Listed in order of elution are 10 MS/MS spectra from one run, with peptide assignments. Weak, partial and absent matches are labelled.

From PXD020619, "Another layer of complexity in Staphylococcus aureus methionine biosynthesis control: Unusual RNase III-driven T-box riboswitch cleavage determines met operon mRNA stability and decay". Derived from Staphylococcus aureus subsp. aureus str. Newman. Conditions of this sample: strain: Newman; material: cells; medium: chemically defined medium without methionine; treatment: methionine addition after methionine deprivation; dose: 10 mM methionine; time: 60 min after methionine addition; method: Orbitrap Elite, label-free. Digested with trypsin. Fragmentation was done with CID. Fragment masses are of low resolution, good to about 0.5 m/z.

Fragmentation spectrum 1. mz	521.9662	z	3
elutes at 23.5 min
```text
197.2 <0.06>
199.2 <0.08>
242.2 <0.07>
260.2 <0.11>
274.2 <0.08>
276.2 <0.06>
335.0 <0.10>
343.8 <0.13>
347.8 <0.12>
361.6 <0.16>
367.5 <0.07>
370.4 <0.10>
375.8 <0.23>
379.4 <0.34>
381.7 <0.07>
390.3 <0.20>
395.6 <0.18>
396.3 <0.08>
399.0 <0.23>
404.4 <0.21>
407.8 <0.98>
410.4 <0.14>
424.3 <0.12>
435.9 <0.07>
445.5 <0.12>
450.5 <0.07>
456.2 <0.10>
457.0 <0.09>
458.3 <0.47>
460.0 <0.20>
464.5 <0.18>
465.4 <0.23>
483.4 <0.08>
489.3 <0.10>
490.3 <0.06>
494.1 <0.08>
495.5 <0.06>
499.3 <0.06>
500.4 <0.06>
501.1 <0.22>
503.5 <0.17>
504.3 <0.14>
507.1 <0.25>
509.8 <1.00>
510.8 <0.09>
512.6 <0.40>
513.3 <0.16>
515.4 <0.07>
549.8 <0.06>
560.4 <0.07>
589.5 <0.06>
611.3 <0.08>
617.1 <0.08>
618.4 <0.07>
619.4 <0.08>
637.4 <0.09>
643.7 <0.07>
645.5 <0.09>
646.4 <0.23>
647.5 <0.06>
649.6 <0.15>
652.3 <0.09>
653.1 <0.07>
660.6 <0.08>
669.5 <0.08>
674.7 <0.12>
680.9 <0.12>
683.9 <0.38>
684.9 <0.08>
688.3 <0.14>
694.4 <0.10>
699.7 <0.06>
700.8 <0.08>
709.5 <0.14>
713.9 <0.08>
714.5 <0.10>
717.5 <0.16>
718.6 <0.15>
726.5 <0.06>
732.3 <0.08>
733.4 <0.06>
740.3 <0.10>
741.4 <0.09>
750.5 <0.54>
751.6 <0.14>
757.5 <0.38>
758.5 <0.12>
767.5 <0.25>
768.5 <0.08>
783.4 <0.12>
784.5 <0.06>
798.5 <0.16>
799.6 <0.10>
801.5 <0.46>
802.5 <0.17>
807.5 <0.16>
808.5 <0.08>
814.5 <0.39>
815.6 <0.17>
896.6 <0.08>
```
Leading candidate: HEKLELPASNIK(cam)K
ID confidence: 65%
Other candidates: HEKLELPASNIKK(cam) 10%
The fragments leave the site open.
Annotation (top candidate): {"375.8": "b6++", "407.8": "y7++", "424.3": "b7++", "445.5": "y3", "460.0": "b8++", "464.5": "y8++", "503.5": "b9++", "560.4": "b10++", "617.1": "b11++", "619.4": "b5-H2O", "637.4": "b5", "646.4": "y5", "647.5": "y5 iso1", "649.6": "y11++", "709.5": "b12++", "713.9": "y12++", "717.5": "y6", "750.5": "b6", "751.6": "b6 iso1", "814.5": "y7", "815.6": "y7 iso1"}

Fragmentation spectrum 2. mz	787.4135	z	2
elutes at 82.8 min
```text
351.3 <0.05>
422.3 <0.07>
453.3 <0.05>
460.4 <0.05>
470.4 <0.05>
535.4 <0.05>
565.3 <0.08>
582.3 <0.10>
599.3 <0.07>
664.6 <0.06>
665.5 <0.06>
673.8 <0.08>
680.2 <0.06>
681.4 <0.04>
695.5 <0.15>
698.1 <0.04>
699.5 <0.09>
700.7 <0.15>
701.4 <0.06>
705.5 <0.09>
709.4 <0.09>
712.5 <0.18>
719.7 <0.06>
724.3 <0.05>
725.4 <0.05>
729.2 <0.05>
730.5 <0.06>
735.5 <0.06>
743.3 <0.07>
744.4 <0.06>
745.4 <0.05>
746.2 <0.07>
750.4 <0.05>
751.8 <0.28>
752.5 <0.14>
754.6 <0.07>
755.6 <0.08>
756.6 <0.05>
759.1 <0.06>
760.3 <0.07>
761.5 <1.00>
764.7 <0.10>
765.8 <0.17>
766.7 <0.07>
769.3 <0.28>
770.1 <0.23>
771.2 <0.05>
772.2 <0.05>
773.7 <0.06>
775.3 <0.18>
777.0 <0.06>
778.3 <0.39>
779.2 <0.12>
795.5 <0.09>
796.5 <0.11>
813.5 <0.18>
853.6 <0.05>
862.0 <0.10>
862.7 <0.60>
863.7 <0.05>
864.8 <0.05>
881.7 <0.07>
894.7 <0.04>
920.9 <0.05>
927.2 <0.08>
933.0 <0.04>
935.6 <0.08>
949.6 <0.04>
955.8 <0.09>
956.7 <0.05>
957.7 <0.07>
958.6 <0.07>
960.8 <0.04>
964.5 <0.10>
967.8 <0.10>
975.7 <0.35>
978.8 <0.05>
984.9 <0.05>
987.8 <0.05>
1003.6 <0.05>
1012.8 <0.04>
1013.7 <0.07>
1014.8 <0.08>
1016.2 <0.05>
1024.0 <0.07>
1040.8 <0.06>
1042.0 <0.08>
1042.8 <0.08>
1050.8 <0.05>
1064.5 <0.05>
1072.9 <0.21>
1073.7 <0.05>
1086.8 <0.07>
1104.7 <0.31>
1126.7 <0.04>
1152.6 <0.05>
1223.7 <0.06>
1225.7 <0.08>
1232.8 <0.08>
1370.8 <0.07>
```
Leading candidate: no reliable match

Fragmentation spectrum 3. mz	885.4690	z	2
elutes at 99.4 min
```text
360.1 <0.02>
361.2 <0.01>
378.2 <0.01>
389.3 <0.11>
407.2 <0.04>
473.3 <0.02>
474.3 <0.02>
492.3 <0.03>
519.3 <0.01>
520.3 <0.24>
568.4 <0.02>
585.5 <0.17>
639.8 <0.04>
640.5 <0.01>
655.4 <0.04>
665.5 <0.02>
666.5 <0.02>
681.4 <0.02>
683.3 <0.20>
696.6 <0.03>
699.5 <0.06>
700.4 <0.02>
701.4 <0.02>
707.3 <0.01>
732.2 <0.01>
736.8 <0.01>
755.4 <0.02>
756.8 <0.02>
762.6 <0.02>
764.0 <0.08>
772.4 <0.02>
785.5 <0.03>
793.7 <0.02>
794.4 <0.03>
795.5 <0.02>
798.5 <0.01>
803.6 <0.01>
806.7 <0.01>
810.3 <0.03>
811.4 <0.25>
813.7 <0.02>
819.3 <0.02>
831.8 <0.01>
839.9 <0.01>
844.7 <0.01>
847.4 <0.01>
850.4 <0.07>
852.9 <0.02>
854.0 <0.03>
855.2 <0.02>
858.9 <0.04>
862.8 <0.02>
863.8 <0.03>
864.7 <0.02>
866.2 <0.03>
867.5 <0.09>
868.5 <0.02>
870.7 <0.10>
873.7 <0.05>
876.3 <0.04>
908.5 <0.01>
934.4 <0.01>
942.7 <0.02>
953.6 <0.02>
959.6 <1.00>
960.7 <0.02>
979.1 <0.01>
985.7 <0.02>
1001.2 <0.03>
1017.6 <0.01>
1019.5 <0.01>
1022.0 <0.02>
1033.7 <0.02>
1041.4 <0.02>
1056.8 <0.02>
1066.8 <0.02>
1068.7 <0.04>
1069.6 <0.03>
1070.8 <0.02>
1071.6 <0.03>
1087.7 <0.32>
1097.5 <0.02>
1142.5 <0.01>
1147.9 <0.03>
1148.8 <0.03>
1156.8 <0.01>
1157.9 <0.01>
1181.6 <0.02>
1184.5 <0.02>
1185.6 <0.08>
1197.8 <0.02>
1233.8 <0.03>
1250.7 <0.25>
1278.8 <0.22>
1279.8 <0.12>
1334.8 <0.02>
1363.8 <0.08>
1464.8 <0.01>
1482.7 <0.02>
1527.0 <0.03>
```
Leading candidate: (cam)-VSYLYQPYNPSILR
ID confidence: 70%
Annotation: {"389.3": "b3-H2O", "407.2": "b3", "492.3": "a4", "520.3": "b4", "568.4": "y5-NH3", "585.5": "y5", "655.4": "a5", "683.3": "b5", "699.5": "y6", "700.4": "y6 iso1", "764.0": "y12++", "794.4": "b6-NH3", "795.5": "b6-NH3 iso1", "811.4": "b6", "959.6": "y8", "960.7": "y8 iso1", "1071.6": "b8", "1087.7": "y9", "1185.6": "b9", "1233.8": "y10-NH3", "1250.7": "y10", "1363.8": "y11", "1527.0": "y12"}

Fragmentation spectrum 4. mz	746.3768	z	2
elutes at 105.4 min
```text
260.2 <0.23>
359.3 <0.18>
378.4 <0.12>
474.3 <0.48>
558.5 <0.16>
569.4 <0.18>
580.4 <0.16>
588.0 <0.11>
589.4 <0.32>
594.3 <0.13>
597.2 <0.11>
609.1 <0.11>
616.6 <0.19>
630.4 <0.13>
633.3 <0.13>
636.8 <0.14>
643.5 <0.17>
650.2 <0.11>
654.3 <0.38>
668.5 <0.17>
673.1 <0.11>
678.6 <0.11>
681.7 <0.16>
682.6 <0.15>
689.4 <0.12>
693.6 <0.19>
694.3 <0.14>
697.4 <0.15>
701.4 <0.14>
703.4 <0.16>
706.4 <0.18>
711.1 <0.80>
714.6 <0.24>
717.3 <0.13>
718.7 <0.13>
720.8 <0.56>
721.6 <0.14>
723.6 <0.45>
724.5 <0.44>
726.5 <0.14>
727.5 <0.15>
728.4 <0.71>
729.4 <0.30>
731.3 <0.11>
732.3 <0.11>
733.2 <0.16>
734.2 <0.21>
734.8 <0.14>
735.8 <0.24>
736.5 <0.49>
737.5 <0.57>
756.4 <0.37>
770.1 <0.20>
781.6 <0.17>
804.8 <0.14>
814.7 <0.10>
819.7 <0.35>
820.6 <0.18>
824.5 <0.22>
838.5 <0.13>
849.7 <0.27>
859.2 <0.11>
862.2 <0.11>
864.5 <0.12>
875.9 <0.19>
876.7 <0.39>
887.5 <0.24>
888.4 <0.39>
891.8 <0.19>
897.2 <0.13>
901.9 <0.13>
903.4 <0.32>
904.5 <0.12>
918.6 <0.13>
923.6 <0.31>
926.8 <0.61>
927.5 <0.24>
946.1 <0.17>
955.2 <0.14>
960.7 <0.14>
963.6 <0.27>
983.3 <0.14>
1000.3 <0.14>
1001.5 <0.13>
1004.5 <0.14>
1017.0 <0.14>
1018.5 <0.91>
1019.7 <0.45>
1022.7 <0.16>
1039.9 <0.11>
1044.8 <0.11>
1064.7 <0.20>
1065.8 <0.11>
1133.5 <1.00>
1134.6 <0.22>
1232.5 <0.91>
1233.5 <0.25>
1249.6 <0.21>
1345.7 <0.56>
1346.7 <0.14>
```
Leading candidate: unassigned

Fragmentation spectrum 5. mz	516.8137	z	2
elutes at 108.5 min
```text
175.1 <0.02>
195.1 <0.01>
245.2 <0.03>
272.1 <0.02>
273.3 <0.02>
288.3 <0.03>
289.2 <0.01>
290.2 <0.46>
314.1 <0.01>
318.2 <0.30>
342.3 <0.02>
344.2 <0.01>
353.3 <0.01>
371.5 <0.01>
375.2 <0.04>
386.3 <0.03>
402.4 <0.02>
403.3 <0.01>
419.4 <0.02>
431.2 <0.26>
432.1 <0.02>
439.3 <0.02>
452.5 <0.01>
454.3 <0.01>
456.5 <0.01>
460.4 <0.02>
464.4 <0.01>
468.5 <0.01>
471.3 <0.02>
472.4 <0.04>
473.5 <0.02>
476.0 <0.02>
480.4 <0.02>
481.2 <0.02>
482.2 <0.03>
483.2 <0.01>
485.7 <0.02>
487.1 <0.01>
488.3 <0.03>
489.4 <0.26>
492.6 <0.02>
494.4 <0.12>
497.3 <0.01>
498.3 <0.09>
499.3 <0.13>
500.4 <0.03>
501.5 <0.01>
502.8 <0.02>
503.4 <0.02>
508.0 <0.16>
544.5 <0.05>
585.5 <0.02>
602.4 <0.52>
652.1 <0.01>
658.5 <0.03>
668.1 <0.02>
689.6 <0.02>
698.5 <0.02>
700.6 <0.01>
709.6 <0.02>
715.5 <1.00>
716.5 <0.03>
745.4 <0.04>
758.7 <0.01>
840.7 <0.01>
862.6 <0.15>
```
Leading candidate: (cam)-LFLINSLR
ID confidence: 35%
Other candidates: (cam)-IFLINSLR 35%
Mass alone cannot separate the I and L versions.
Annotation (top candidate): {"175.1": "y1", "245.2": "y4++", "288.3": "y2", "290.2": "a2", "318.2": "b2", "375.2": "y3", "431.2": "b3", "432.1": "b3 iso1", "472.4": "y4-NH3", "473.5": "y4-NH3 iso1", "489.4": "y4", "508.0": "prec-H2O++", "544.5": "b4", "602.4": "y5", "658.5": "b5", "715.5": "y6", "716.5": "y6 iso1", "745.4": "b6", "862.6": "y7"}

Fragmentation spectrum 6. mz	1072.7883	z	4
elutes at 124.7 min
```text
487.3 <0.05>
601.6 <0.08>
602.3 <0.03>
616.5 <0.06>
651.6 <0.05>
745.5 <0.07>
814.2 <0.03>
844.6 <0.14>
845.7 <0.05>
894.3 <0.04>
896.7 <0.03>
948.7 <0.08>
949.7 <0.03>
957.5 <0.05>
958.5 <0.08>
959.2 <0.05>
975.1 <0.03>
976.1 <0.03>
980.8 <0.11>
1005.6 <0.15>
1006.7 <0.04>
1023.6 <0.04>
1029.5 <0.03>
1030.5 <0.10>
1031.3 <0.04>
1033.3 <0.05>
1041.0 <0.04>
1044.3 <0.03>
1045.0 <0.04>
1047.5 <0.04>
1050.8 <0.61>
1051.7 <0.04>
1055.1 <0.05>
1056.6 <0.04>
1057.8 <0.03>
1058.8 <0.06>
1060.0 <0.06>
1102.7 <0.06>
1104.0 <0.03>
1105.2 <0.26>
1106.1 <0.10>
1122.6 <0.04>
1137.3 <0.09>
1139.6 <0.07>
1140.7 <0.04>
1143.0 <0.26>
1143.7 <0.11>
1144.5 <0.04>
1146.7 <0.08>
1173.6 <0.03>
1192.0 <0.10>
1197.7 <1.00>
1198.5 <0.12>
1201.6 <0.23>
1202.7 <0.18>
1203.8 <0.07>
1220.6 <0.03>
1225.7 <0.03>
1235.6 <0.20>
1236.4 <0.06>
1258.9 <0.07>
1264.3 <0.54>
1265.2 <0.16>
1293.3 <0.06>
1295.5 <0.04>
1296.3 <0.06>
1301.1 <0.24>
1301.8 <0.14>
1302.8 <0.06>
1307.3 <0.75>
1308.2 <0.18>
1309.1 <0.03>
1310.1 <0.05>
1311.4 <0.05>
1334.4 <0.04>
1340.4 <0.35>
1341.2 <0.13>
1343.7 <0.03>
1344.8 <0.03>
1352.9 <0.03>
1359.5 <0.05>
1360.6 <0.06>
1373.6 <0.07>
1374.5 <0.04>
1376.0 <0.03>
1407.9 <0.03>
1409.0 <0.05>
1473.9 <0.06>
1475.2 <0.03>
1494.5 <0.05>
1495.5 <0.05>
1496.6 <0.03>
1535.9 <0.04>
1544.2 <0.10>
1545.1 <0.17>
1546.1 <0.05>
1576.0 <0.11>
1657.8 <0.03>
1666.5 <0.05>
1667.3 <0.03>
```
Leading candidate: GNVVESIYNYPTHQ(deam)TFFSSSDKLSIGDVPFIVEESKPR
ID confidence: 45%
Other candidates: GNVVESIYNYPTHQTFFSSSDKLSIGDVPFIVEESKPR picked at isotope +1 30%
Annotation (top candidate): {"616.5": "y5", "745.5": "y6", "844.6": "y7", "845.7": "y7 iso1", "948.7": "a9 or y17-H2O++", "1050.8": "y28+++", "1058.8": "y19++", "1105.2": "y29+++", "1139.6": "b10", "1140.7": "b10 iso1", "1197.7": "y31+++", "1201.6": "y10", "1202.7": "y10 iso1", "1264.3": "y33+++", "1301.1": "y11", "1307.3": "y34+++", "1340.4": "y35+++", "1407.9": "y25++", "1409.0": "b25++", "1544.2": "b28++", "1666.5": "b30++"}

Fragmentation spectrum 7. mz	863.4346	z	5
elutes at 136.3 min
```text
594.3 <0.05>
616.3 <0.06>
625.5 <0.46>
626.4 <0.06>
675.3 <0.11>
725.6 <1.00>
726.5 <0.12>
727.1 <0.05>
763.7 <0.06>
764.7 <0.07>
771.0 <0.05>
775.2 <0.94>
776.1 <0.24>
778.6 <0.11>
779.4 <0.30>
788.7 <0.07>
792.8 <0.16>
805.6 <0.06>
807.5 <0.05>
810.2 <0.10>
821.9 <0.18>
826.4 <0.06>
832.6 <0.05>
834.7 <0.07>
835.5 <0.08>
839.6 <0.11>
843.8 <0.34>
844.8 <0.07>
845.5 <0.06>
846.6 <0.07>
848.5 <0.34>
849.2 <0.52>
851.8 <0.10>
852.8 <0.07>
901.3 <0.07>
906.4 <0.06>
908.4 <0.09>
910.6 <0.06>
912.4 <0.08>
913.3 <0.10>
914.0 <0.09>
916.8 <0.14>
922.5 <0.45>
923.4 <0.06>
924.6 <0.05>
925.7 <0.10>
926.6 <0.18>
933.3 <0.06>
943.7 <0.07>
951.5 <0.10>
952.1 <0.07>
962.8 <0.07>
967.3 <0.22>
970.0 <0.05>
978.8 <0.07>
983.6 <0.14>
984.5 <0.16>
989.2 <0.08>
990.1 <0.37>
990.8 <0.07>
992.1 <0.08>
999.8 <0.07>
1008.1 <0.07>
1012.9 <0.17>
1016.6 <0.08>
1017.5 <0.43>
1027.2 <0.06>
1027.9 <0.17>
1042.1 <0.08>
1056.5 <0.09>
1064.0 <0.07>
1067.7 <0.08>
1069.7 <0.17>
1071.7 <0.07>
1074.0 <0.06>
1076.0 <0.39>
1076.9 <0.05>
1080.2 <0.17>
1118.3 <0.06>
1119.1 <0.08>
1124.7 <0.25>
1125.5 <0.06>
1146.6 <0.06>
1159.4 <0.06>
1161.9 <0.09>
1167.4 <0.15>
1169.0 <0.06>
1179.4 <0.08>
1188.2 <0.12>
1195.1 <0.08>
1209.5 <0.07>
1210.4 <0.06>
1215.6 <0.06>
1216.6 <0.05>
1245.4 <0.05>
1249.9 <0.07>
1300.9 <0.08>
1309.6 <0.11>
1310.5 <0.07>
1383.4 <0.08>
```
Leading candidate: TFVTYTTQFGSLDNQFKPLGQDQFVTVPDGVAHFLEHK picked at isotope +1
ID confidence: 70%
Other candidates: TFVTYTTQFGSLDN(deam)QFKPLGQDQFVTVPDGVAHFLEHK 10%
Annotation (top candidate): {"625.5": "y11++", "725.6": "y13++", "775.2": "y14++", "810.2": "y6", "848.5": "y15++", "951.5": "y25+++", "990.1": "b17++", "1056.5": "y28+++", "1119.1": "y20++", "1146.6": "b10", "1215.6": "b11-H2O", "1309.6": "b23++"}

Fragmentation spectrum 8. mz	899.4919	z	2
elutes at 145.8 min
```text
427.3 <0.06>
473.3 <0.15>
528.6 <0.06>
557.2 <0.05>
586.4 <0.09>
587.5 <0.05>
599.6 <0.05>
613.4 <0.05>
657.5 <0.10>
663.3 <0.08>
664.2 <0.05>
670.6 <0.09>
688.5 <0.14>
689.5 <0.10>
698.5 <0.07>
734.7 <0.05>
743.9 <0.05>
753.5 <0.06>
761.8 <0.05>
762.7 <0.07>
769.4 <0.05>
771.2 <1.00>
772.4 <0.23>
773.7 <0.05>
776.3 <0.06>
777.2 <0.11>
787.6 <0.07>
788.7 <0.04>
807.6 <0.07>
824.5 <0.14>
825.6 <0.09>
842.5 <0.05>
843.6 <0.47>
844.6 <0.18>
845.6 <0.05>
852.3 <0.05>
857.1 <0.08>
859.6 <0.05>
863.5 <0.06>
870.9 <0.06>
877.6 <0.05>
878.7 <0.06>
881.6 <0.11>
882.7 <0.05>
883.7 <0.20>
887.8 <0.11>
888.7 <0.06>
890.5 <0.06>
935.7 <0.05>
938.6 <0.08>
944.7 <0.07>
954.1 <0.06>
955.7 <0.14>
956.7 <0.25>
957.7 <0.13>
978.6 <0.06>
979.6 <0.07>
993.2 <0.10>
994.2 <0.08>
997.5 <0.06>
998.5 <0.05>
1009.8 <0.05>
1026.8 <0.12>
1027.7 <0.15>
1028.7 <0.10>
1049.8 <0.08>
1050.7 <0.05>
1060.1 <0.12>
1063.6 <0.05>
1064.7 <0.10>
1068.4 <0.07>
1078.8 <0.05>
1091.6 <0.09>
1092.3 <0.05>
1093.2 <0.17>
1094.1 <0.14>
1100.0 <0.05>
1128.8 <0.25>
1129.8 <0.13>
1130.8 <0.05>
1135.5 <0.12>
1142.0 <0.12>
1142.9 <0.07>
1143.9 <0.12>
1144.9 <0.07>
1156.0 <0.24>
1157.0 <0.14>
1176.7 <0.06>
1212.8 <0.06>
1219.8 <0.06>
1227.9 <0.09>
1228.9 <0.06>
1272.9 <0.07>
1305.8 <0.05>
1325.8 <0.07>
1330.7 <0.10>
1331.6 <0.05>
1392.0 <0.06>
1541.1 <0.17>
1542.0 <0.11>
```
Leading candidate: (cam)-LSPSEVTAIADALGQLR
ID confidence: 70%
Annotation: {"473.3": "y4", "586.4": "y5", "657.5": "y6", "670.6": "b6", "753.5": "b7-H2O", "771.2": "y15++", "772.4": "y7", "824.5": "b8-H2O", "825.6": "b8-H2O iso1", "842.5": "b8", "843.6": "y8", "844.6": "y8 iso1", "955.7": "b9", "956.7": "y9", "957.7": "y9 iso1", "1026.8": "b10", "1027.7": "y10", "1028.7": "y10 iso1", "1128.8": "y11", "1129.8": "y11 iso1", "1212.8": "b12", "1227.9": "y12", "1228.9": "y12 iso1", "1325.8": "b13", "1541.1": "y15", "1542.0": "y15 iso1"}

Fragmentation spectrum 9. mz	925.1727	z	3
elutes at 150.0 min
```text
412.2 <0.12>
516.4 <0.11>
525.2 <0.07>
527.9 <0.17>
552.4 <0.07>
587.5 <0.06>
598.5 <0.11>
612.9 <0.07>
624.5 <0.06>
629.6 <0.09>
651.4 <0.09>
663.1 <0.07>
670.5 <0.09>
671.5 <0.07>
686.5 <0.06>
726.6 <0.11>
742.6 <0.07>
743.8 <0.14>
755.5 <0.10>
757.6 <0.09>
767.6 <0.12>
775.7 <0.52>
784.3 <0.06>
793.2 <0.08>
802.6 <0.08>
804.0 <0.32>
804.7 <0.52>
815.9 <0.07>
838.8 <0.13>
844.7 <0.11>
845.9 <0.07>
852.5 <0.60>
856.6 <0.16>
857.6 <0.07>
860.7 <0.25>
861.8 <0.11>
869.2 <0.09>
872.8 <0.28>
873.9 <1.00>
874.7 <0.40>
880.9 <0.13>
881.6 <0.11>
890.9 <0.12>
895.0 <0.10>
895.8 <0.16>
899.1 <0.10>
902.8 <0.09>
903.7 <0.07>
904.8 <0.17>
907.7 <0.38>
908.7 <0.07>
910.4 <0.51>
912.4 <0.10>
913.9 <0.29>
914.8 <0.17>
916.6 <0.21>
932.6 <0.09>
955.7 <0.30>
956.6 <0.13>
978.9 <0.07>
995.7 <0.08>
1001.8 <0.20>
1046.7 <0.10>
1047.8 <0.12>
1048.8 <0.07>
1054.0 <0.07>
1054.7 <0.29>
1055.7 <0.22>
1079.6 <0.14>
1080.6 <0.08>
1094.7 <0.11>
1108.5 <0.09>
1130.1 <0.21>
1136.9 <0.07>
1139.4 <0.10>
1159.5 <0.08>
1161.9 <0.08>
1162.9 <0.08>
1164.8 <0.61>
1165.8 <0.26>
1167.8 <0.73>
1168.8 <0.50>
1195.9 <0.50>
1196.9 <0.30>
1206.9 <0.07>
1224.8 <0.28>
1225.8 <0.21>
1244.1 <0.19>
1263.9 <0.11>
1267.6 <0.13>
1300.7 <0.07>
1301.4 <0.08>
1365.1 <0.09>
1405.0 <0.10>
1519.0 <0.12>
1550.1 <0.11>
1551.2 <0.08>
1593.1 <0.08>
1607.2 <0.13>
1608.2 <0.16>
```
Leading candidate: (cam)-RQNVDWVVIGPEQPLIDGLADILR
ID confidence: 70%
Annotation: {"516.4": "y4", "527.9": "b8++", "587.5": "y5", "598.5": "y11++", "670.5": "b5", "757.6": "y7", "775.7": "y14++", "804.0": "y15++", "838.8": "b14++", "856.6": "b6", "857.6": "b6 iso1", "860.7": "y16++", "872.8": "y8", "910.4": "y17++", "955.7": "b7", "956.6": "b7 iso1", "1054.7": "b8", "1055.7": "b8 iso1", "1167.8": "b9", "1168.8": "b9 iso1", "1195.9": "y11", "1196.9": "y11 iso1", "1206.9": "b10-H2O", "1224.8": "b10", "1225.8": "b10 iso1", "1244.1": "b22++", "1550.1": "y14", "1551.2": "y14 iso1", "1607.2": "y15", "1608.2": "y15 iso1"}

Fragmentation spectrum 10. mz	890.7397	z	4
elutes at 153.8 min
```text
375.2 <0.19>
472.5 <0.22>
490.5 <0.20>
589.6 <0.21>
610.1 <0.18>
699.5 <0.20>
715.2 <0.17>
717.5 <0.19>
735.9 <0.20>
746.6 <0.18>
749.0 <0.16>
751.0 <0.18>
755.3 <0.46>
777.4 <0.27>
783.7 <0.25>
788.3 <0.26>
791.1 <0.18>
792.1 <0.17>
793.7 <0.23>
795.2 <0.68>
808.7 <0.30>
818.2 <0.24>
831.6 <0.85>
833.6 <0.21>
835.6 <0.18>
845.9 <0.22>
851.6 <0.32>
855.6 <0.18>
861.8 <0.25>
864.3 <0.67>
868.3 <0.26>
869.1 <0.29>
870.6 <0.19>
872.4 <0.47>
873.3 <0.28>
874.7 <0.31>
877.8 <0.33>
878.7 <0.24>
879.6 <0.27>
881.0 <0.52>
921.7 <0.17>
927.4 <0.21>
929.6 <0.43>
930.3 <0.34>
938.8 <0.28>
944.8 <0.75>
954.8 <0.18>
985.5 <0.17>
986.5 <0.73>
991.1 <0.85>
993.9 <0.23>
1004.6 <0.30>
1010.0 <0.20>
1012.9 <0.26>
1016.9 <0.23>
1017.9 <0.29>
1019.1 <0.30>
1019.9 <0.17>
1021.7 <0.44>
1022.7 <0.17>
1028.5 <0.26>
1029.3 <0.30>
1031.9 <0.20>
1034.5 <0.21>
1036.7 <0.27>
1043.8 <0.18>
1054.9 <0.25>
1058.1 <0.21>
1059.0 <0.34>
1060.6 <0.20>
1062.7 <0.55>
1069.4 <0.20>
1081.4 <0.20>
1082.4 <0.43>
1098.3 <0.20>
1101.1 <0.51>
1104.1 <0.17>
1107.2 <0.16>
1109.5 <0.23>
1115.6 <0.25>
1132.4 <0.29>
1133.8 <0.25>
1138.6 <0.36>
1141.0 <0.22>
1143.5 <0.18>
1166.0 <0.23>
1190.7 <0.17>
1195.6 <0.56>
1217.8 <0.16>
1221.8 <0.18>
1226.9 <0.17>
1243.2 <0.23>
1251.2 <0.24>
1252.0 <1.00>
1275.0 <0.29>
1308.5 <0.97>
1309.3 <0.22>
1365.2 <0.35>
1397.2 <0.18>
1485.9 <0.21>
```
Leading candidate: AYIGDILKADTIDQALADFKPEIIINQITDLK picked at isotope +1
ID confidence: 95%
Annotation: {"375.2": "y3", "589.6": "y5", "717.5": "y6", "746.6": "b7", "795.2": "b15++", "831.6": "y7", "851.6": "b16++", "872.4": "y23+++", "874.7": "b8", "929.6": "y16++", "944.8": "y8 or b18++", "986.5": "y17++", "991.1": "b27+++", "1021.7": "y18++", "1060.6": "b10", "1062.7": "b29+++", "1082.4": "b20++", "1138.6": "b31+++", "1143.5": "y20++", "1195.6": "b22++", "1252.0": "b23++", "1275.0": "b12", "1308.5": "b24++", "1365.2": "b25++", "1485.9": "b27++"}